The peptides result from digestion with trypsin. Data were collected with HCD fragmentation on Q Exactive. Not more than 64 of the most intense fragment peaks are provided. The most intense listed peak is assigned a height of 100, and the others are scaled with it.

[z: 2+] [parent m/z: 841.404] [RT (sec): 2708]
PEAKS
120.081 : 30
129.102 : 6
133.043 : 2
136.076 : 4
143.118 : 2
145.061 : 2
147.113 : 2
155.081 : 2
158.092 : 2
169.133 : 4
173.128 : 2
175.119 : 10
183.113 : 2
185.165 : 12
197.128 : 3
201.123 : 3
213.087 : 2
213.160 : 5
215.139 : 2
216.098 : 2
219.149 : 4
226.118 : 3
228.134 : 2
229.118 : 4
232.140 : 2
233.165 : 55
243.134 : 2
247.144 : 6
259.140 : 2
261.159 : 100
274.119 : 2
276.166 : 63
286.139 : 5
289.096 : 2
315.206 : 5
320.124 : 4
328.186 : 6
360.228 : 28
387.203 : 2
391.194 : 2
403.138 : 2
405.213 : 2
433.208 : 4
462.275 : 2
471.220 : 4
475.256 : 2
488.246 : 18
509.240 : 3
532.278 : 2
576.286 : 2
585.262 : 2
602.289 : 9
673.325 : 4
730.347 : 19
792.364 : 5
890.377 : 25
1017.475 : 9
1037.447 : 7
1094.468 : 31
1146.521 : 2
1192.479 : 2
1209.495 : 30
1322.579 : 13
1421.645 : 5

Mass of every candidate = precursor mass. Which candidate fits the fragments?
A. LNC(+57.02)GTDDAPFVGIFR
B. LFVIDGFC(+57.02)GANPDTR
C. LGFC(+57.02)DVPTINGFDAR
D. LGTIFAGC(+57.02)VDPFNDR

Choice B, LFVIDGFC(+57.02)GANPDTR. Matched b and y ions: 2 for A, 15 for B, 1 for C and 1 for D.

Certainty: 99%
Marked peaks: 120.08 immonium F, 133.04 immonium C(cam), 158.09 y1-NH3, 175.12 y1, 185.17 int. VI-CO, 201.12 int. ID-CO, 213.09 int. PD, 213.16 int. VI, 219.15 int. FV-CO, 229.12 int. ID, 233.17 a2, 247.14 int. FV, 259.14 y2-NH3, 261.16 b2, 276.17 y2, 286.14 int. IDG, 289.10 int. C(+57.02)GA, 320.12 int. DGF, 328.19 int. VID, 360.23 b3, 391.19 y3, 403.14 int. C(+57.02)GAN, 433.21 int. IDGF, 471.22 y4-NH3, 475.26 int. FVID, 488.25 y4, 585.26 y5-NH3, 602.29 y5, 673.33 y6, 730.35 y7, 890.38 y8, 1037.45 y9, 1094.47 y10, 1192.48 y11-NH3, 1209.50 y11, 1322.58 y12, 1421.65 y13